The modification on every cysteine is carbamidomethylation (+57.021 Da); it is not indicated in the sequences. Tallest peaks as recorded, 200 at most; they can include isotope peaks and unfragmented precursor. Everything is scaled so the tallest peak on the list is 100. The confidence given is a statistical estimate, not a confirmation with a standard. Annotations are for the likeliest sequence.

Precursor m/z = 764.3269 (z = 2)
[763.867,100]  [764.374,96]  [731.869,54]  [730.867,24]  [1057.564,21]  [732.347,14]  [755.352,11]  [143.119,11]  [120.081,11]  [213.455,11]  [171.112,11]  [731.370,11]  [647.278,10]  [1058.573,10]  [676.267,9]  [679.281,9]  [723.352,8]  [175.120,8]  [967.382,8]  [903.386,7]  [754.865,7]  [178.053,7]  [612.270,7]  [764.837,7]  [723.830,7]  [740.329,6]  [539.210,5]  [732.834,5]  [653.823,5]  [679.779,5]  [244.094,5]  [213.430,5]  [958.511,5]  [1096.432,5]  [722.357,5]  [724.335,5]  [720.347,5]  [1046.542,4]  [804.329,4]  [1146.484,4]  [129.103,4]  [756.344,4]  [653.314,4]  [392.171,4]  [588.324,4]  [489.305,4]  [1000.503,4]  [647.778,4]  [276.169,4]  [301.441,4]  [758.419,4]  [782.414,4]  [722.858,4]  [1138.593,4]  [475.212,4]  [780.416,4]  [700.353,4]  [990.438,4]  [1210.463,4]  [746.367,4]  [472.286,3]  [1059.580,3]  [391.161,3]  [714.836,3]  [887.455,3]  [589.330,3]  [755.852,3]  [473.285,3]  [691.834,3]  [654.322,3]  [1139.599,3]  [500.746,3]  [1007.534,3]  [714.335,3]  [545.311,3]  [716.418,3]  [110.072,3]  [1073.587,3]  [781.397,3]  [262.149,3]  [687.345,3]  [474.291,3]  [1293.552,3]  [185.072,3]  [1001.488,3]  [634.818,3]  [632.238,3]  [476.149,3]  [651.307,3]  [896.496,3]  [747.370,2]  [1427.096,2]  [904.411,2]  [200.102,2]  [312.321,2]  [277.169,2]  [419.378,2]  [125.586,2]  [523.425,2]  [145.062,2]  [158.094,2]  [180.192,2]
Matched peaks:
| m/z | ion |
|---|---|
| 175.120 | y1 +R |
| 392.171 | y3 +CG |
| 539.210 | y4 +M[+15.9949] |
| 676.267 | y5 +H |
| 804.329 | y6 +Q |
| 967.382 | y7 +Y |
| 1096.432 | y8 +E |
| 1210.463 | y9 +N |
| 679.281 | y10 2+ +F |
| 171.112 | b2 +AV |
| 158.094 | y1-NH3 |
| 475.212 | y4-CH4SO |
| 612.270 | y5-CH4SO |
| 740.329 | y6-CH4SO |
| 903.386 | y7-CH4SO |
| 1146.484 | y9-CH4SO |
| 1293.552 | y10-CH4SO |
| 647.278 | y10-CH4SO 2+ |
| 143.119 | a2 |
| 110.072 | imm(H) |
| 120.081 | imm(F) |
| 647.778 | y10-CH4SO 2+ isotope |
| 679.779 | y10 2+ isotope |
Best match: AVFNEYQHM[+15.9949]CGR, probability 99%
Calculated monoisotopic mass: 1526.6395 Da
Precursor error: -0.1 ppm
Bond coverage: 9 of 11
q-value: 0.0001
Protein: Annexin (anxa11a, B8A4V2)
Organism: Danio rerio
Neutral mass: 1526.639 Da
Stretches of unproven order: A1-V2, C10-G11

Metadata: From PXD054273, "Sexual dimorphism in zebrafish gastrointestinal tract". The material is from Danio rerio. Experimental condition: material: gastrointestinal tract. Enzyme: trypsin. The mass spectrometer used was Q Exactive HF, with HCD as the fragmentation method.